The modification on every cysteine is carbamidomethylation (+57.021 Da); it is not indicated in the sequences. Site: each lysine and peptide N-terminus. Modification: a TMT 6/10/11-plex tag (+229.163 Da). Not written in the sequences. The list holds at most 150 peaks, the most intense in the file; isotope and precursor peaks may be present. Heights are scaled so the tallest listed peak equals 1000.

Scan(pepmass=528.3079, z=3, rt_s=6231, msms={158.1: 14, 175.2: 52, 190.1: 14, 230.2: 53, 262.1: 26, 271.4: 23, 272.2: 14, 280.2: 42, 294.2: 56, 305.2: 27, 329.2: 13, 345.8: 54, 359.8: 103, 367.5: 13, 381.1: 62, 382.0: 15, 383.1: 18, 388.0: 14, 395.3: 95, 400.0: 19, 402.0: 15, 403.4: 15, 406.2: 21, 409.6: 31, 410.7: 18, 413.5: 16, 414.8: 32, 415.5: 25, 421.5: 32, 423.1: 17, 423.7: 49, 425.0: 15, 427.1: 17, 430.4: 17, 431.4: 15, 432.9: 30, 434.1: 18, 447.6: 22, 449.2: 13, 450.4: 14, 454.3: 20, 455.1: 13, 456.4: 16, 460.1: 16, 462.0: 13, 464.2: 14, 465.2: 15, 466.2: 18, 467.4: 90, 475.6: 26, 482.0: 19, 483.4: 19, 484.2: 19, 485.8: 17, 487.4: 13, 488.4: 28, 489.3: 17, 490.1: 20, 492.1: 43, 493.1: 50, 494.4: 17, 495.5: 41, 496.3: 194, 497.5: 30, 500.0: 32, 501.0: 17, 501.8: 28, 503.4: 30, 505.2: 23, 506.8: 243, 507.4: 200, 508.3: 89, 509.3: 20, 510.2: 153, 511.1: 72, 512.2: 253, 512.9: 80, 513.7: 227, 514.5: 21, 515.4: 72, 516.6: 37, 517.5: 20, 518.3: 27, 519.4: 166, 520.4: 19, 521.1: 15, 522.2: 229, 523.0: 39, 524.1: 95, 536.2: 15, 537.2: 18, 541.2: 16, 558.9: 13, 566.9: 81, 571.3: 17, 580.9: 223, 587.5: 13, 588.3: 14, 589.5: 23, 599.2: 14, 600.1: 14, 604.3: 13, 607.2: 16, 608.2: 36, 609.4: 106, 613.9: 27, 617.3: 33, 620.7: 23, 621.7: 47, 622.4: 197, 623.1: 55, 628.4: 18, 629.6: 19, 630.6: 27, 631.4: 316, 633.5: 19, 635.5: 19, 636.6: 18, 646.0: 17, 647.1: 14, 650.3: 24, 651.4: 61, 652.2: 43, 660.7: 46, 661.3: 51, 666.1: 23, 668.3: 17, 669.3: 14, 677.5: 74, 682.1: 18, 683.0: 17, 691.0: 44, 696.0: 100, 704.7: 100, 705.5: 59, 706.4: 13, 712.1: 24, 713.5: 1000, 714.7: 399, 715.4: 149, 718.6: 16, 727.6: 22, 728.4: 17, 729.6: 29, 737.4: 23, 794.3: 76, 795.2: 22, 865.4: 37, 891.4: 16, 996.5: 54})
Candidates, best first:
1. KMAGSNITFR (99%)
Modified residues: only the fixed ones; Intensity explained: 22%; Order not fixed by the main ion series: none
Peaks accounted for:
175.2,y1
650.3,y5
737.4,y6
794.3,y7
865.4,y8
996.5,y9
359.8,b2 2+
395.3,b3 2+
467.4,b5 2+
524.1,b6 2+
580.9,b7 2+
631.4,b8 2+
704.7,b9 2+
519.4,y4-NH3
622.4,b8-H2O 2+
696.0,b9-H2O 2+
520.4,y4-NH3 isotope
795.2,y7 isotope

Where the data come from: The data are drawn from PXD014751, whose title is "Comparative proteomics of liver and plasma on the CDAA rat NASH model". The analysed material came from Rattus norvegicus. Sample conditions: strain: Han Wistar (RjHan:WI); time: 12 weeks on diet; diet: CDAA and CSAA animals mixed in one TMT plex. Digestion enzyme: trypsin. For these measurements the instrument was Orbitrap Fusion Lumos and fragmentation was done by CID. Fragment tolerance: 0.5 m/z.